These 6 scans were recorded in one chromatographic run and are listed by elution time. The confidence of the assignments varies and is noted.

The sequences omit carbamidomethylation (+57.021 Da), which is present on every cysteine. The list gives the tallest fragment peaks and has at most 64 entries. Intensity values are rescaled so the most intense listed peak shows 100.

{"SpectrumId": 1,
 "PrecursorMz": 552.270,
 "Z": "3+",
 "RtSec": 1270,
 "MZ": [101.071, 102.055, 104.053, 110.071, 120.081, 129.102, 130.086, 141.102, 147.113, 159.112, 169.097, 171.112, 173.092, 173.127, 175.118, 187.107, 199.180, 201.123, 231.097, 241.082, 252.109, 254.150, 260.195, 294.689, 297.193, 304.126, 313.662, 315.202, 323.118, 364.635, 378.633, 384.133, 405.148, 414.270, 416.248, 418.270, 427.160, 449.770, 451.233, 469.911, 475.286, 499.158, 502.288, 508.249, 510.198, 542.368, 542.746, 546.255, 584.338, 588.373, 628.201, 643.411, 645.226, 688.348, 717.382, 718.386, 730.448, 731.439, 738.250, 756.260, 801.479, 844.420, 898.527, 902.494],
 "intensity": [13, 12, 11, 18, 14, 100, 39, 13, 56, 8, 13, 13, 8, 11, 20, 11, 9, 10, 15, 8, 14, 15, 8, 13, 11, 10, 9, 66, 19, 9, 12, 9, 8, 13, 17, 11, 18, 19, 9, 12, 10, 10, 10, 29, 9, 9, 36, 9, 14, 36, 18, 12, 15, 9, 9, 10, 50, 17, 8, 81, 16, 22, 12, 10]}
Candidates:
#1 MDHDEQPASTKVPAK isolated at M+1 (prob. 99%)
Monoisotopic mass: 1652.7828 Da | Stretches of unproven order: M1-D2, P13-A14
Peak identities: 101.071 Q immonium | 102.055 E immonium | 104.053 M immonium | 110.071 H immonium | 129.102 y1-H2O | 130.086 y1-NH3 | 141.102 int PA-CO | 147.113 y1 | 169.097 int PA | 201.123 y2-NH3 | 297.193 y3-H2O | 315.202 y3 | 378.633 b6^2 | 384.133 b3 | 414.270 y4 | 416.248 int STKV | 427.160 b7^2 | 449.770 y9^2 | 469.911 y13^3 | 499.158 b4 | 542.368 y5 | 546.255 precursor-NH3^3 | 584.338 int PASTKV | 628.201 b5 | 643.411 y6 | 730.448 y7 | 738.250 b6-H2O | 756.260 b6 | 801.479 y8 | 898.527 y9

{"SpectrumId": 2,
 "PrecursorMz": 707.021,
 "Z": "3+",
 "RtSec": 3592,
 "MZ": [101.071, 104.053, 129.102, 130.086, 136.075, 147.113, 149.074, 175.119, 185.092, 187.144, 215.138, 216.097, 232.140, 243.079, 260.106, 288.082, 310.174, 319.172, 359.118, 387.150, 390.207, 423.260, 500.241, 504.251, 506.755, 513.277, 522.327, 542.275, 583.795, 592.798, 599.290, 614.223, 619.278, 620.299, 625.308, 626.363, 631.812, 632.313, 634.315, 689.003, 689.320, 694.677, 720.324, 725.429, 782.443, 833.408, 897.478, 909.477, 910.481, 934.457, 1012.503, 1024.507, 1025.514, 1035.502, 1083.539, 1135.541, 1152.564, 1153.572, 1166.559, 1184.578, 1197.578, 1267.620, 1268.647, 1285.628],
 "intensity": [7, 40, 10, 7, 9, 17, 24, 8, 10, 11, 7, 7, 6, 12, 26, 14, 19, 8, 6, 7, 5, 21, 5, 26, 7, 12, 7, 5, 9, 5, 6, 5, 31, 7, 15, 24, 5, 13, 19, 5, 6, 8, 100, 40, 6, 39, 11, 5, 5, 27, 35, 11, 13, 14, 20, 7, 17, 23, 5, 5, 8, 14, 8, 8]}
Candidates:
#1 RVQELVGDDATTITDNASGR isolated at M+1 (prob. 99%)
Monoisotopic mass: 2117.0349 Da | Stretches of unproven order: R1-E4
Peak identities: 101.071 Q immonium | 175.119 y1 | 187.144 int TI-CO | 215.138 int TI | 216.097 int ASG | 232.140 y2 | 288.082 int GDD | 319.172 y3 | 359.118 int GDDA | 387.150 int VGDD | 390.207 y4 | 504.251 y5 | 506.755 b9^2 | 513.277 b4 | 542.275 b10^2 | 583.795 b11-H2O^2 | 592.798 b11^2 | 619.278 y6 | 626.363 b5 | 634.315 b12-H2O^2 | 720.324 y7 | 725.429 b6 | 782.443 b7 | 833.408 y8 | 897.478 b8 | 934.457 y9 | 1012.503 b9 | 1035.502 y10 | 1083.539 b10 | 1184.578 b11 | 1267.620 b12-H2O | 1285.628 b12

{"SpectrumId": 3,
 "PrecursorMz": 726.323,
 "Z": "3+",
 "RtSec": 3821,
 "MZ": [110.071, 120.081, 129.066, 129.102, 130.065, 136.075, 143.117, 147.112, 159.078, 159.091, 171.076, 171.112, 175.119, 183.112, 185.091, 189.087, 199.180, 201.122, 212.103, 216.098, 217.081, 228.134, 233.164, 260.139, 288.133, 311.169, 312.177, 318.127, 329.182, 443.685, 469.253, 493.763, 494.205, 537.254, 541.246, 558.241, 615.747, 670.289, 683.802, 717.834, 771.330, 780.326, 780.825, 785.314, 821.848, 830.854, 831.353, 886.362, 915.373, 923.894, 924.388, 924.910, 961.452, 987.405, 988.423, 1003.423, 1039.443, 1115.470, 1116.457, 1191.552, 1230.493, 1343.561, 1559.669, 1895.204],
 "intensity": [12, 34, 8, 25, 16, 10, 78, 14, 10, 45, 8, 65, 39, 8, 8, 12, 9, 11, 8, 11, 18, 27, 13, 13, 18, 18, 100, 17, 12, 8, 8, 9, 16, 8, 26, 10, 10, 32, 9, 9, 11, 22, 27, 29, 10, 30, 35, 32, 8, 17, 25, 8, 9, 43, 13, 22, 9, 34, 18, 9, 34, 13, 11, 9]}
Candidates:
#1 VAGTWTSEIDGATTDEGGDHR isolated at M+2 (prob. 90%)
Monoisotopic mass: 2173.9512 Da | Stretches of unproven order: V1-A2, S7-I9, G11-A12, G17-D19
Peak identities: 110.071 H immonium | 129.066 int AG | 143.117 a2 | 159.078 int GT | 159.091 W immonium | 171.076 int TS-H2O | 171.112 b2 | 175.119 y1 | 189.087 int TS | 217.081 int SE | 228.134 b3 | 260.139 int TW-CO | 288.133 int TW | 311.169 b4-H2O | 312.177 y2 | 318.127 int TSE | 329.182 b4 | 443.685 y8^2 | 494.205 y9^2 | 541.246 y5 | 558.241 y11^2 | 615.747 y12^2 | 670.289 y6 | 771.330 y15-H2O^2 | 780.326 y15^2 | 780.825 y15^2 13C | 785.314 y7 | 821.848 y16-H2O^2 | 830.854 y16^2 | 831.353 y16^2 13C | 886.362 y8 | 915.373 y17-NH3^2 | 923.894 y17^2 | 924.388 y17^2 13C | 987.405 y9 | 1115.470 y11 | 1230.493 y12

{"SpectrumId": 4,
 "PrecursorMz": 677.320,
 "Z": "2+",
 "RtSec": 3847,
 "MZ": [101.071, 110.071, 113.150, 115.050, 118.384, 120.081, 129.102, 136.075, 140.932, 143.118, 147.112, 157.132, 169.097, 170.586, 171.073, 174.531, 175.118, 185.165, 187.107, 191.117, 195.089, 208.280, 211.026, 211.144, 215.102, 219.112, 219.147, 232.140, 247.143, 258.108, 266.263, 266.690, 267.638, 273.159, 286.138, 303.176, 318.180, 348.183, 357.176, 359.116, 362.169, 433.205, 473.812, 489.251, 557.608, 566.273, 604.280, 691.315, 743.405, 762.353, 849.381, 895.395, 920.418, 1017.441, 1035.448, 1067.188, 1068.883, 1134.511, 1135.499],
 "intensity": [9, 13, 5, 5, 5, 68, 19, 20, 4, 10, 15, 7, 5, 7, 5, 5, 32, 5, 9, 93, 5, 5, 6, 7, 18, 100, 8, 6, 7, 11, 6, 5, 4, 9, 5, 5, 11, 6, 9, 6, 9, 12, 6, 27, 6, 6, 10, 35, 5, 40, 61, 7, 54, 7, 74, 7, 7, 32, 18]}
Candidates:
#1 AFVDASASDWQR isolated at M+1 (prob. 99%)
Monoisotopic mass: 1351.6157 Da | Stretches of unproven order: A1-F2
Peak identities: 101.071 Q immonium | 120.081 F immonium | 175.118 y1 | 187.107 int VD-CO | 191.117 a2 | 215.102 int VD | 219.112 b2 | 219.147 int FV-CO | 247.143 int FV | 286.138 int VDA | 303.176 y2 | 318.180 b3 | 362.169 int FVD | 433.205 b4 | 489.251 y3 | 604.280 y4 | 691.315 y5 | 762.353 y6 | 849.381 y7 | 920.418 y8 | 1017.441 y9-H2O | 1035.448 y9 | 1134.511 y10

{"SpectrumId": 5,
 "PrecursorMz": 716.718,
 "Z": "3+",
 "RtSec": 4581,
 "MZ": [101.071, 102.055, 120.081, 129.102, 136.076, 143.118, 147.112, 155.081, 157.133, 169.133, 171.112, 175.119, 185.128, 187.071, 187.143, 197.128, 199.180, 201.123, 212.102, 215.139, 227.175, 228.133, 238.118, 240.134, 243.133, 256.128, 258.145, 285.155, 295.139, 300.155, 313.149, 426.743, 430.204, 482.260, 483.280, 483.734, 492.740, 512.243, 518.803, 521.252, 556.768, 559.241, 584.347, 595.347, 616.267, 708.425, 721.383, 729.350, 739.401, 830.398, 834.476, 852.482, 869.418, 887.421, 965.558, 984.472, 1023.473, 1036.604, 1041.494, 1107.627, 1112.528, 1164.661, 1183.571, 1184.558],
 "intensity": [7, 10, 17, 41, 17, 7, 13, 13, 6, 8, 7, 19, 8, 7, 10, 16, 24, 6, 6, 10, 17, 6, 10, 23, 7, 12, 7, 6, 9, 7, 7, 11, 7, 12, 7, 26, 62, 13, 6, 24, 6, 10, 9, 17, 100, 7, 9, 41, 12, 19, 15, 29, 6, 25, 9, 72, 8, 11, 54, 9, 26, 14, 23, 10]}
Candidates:
#1 EKPVVGEIIAAGPGTIGEDGT[Dehydrated]R (prob. 50%)
#2 EKPVVGEIIAAGPGTIGED[Dehydrated]GTR (prob. 35%)
Peak identities for the leading candidate: 102.055 a1 | 143.118 int IG-CO | 155.081 int GP | 157.133 int IA-CO | 169.133 int PV-CO | 171.112 int IG | 175.119 y1 | 185.128 int IA | 187.071 int GE | 187.143 int TI-CO | 197.128 int PV | 199.180 int II-CO | 212.102 int GPG | 215.139 int TI | 227.175 int II | 238.118 int PGT-H2O | 240.134 b2-H2O | 243.133 int EI | 256.128 int PGT | 258.145 b2 | 300.155 int GEI | 313.149 int GPGT | 426.743 b8^2 | 430.204 y4 | 482.260 int PVVGE | 483.280 b9^2 | 483.734 y10-H2O^2 | 492.740 y10^2 | 512.243 y11-H2O^2 | 518.803 b10^2 | 521.252 y11^2 | 556.768 y12^2 | 559.241 y5 | 595.347 int PVVGEI | 616.267 y6 | 721.383 b7-H2O | 729.350 y7 | 739.401 b7 | 830.398 y8 | 834.476 b8-H2O | 852.482 b8 | 869.418 y9-H2O | 887.421 y9 | 965.558 b9 | 984.472 y10 | 1023.473 y11-H2O | 1036.604 b10 | 1041.494 y11 | 1107.627 b11 | 1112.528 y12 | 1164.661 b12 | 1183.571 y13

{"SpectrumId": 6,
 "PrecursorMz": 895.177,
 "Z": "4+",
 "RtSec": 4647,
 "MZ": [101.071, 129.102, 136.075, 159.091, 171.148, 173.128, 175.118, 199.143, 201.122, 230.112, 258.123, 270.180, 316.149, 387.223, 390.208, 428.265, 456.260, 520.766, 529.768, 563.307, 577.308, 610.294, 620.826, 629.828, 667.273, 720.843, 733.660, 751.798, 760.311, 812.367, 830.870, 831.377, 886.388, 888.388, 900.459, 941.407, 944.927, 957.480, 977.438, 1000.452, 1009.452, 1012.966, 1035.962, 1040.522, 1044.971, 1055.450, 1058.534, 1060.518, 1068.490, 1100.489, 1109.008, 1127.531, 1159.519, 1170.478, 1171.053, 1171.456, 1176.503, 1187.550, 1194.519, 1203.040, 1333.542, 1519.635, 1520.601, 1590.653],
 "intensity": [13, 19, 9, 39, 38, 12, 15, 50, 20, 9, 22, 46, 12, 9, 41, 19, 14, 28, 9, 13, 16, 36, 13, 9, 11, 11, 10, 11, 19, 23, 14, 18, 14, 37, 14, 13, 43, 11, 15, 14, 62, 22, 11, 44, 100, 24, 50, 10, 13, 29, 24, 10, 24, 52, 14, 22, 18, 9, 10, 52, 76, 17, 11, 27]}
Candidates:
#1 ISDVKDELGTISTQAELDEQTDAEKEEIM[Oxidation]GHK isolated at M+2 (prob. 85%)
Monoisotopic mass: 3574.6832 Da | Stretches of unproven order: I1-S2, V4-L8, E19-D22, A23-K32
Peak identities: 101.071 Q immonium | 129.102 y1-H2O | 173.128 a2 | 201.122 b2 | 230.112 int TQ | 316.149 b3 | 520.766 b10-H2O^2 | 529.768 b10^2 | 577.308 b11-H2O^2 | 620.826 b12-H2O^2 | 629.828 b12^2 | 830.870 y14^2 | 831.377 y14^2 13C | 888.388 y15^2 | 900.459 b8 | 944.927 y16^2 | 957.480 b9 | 1000.452 y17-H2O^2 | 1009.452 y17^2 | 1012.966 y18-CH4SO^2 | 1035.962 y18-H2O^2 | 1040.522 b10-H2O | 1044.971 y18^2 | 1058.534 b10 | 1100.489 y19-NH3^2 | 1109.008 y19^2 | 1159.519 y20^2 | 1187.550 y10 | 1194.519 y21-NH3^2 | 1203.040 y21^2

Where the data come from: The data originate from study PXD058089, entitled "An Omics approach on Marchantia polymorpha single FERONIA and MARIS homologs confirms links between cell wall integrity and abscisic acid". Taxon: Marchantia polymorpha. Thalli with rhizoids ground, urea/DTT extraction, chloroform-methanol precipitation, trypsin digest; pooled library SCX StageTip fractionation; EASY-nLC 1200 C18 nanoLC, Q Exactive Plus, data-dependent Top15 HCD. Sample conditions: run type: fraction series; material: thallus with rhizoids; pooled conditions: Tak-1, Tak-2, Mpfer-1, Mpmri-1; extract: strong cation exchange fractionation; fraction: SCX fraction 7. The peptides come from proteins digested with trypsin. Acquisition details: instrument Q Exactive Plus, fragmentation HCD.